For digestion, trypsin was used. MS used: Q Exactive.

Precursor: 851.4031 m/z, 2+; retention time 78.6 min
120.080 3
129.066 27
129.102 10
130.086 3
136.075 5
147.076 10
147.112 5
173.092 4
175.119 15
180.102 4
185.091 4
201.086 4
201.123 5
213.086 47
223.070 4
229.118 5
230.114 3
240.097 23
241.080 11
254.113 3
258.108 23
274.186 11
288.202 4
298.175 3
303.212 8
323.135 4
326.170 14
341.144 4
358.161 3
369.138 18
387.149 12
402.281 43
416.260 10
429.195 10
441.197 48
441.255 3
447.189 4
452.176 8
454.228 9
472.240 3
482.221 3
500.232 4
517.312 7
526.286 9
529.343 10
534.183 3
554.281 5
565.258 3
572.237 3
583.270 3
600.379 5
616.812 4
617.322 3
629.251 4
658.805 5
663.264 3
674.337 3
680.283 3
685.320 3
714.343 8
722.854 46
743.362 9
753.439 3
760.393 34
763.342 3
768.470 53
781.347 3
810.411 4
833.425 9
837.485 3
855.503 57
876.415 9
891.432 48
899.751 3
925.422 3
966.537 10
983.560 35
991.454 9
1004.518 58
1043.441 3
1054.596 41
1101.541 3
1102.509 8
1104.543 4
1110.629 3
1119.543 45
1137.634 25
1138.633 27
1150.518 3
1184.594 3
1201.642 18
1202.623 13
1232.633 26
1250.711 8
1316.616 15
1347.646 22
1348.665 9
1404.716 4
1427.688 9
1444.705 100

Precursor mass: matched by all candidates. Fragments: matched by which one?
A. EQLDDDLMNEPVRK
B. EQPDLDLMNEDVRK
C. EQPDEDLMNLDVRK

Candidate B. Totals of matched b and y ions: 6 for A, 16 for B and 11 for C.

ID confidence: strong
Labelled peaks:
* 129.10 = y1-H2O
* 130.09 = y1-NH3
* 147.11 = y1
* 185.09 = int. PD-CO
* 201.12 = int. DL-CO
* 213.09 = int. PD
* 229.12 = int. DL
* 230.11 = a2
* 240.10 = b2-H2O
* 241.08 = b2-NH3
* 258.11 = b2
* 303.21 = y2
* 326.17 = int. PDL
* 341.14 = int. QPD
* 402.28 = y3
* 441.20 = int. PDLD
* 452.18 = b4-H2O
* 454.23 = int. QPDL
* 517.31 = y4
* 554.28 = int. PDLDL
* 565.26 = b5-H2O
* 583.27 = b5
* 616.81 = y10++
* 674.34 = y11++
* 680.28 = b6-H2O
* 685.32 = int. PDLDLM
* 714.34 = y12-NH3++
* 722.85 = y12++
* 743.36 = y6-NH3
* 760.39 = y6
* 891.43 = y7
* 1004.52 = y8
* 1101.54 = y9-H2O
* 1102.51 = y9-NH3
* 1119.54 = y9
* 1232.63 = y10
* 1347.65 = y11
* 1427.69 = y12-NH3
* 1444.71 = y12
Likely also present: EAADIM[Oxidation]AQSPAAIQLR, 2+, precursor 850.94. Ions: y1 175.12, b2 201.09, y2 288.20, b4 387.15, y3 416.26, b5 500.23, y4 529.34, y5 600.38, y7 768.47, y8 855.50, y9 983.56, y10 1054.60